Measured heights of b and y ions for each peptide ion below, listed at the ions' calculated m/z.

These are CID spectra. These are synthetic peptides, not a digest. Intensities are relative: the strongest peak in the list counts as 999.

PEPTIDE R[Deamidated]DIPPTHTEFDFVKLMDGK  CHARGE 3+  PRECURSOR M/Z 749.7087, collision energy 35
273.119 (10) b2
341.182 (20) b6^2
386.203 (60) b3
469.262 (60) y8^2
563.286 (40) y5
598.291 (10) b10^2
600.310 (30) y10^2
691.381 (50) y6
729.338 (150) b12^2
783.885 (10) y13^2
790.449 (20) y7
882.935 (140) y15^2
931.461 (999) y16^2
937.518 (20) y8
964.982 (10) b16^2
988.003 (180) y17^2
1022.496 (130) b17^2
1045.517 (260) y18^2
1051.007 (10) b18^2

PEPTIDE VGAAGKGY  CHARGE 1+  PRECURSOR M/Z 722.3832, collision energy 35
228.134 (30) b3
239.103 (10) y2
299.171 (150) b4
356.193 (350) b5
367.198 (170) y3
424.219 (220) y4
484.288 (999) b6
495.256 (170) y5
541.309 (639) b7
566.293 (140) y6
623.315 (50) y7

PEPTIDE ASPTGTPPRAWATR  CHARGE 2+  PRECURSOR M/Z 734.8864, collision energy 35
276.167 (111) y2
347.204 (111) y3
357.177 (166) b4
477.767 (555) y8^2
515.246 (111) b6
528.291 (166) y9^2
533.283 (111) y4
556.802 (222) y10^2
561.788 (111) b11^2
604.320 (389) y5
607.325 (166) y11^2
612.299 (111) b7
647.831 (555) b13^2
655.852 (999) y12^2
699.368 (444) y13^2
709.352 (278) b8
865.453 (111) b9
936.490 (166) b10
954.527 (166) y8
1112.596 (111) y10
1122.569 (166) b11
1193.606 (111) b12
1294.654 (389) b13

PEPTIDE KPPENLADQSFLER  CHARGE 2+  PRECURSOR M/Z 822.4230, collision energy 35
304.162 (10) y2
452.250 (10) b4
564.314 (10) y4
651.346 (20) y5
679.377 (10) b6
709.849 (70) y12^2
750.414 (30) b7
758.376 (999) y13^2
779.405 (210) y6
865.441 (120) b8
894.432 (30) y7
965.469 (60) y8
1078.553 (30) y9
1192.596 (40) y10
1321.638 (40) y11
1340.684 (10) b12
1418.691 (140) y12
1469.727 (30) b13
1515.744 (20) y13

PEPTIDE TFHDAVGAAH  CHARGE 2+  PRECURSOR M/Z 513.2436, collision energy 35
156.077 (40) y1
227.114 (20) y2
249.123 (20) b2
355.172 (70) y4
386.182 (90) b3
389.186 (999) y8^2
400.190 (10) b8^2
435.709 (20) b9^2
454.241 (60) y5
462.720 (50) y9^2
501.209 (120) b4
525.278 (60) y6
572.246 (50) b5
640.305 (180) y7
671.315 (60) b6
728.336 (10) b7
777.364 (130) y8
799.373 (30) b8
870.410 (130) b9

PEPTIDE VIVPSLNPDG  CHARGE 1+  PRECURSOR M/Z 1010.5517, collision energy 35
402.162 (20) y4
609.397 (90) b6
699.331 (999) y7
723.440 (380) b7
798.399 (260) y8
820.493 (20) b8
935.520 (110) b9

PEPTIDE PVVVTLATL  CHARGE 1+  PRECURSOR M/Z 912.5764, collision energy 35
296.197 (118) b3
395.265 (191) b4
496.313 (220) b5
518.318 (44) y5
609.397 (455) b6
617.387 (118) y6
680.434 (999) b7
781.482 (955) b8
815.524 (15) y8

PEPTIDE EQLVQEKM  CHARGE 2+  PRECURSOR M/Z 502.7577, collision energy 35
150.058 (324) y1
278.153 (999) y2
371.193 (135) b3
407.196 (54) y3
428.232 (459) b7^2
438.236 (432) y7^2
470.261 (486) b4
535.254 (27) y4
598.320 (27) b5
634.323 (486) y5
727.362 (432) b6
855.457 (540) b7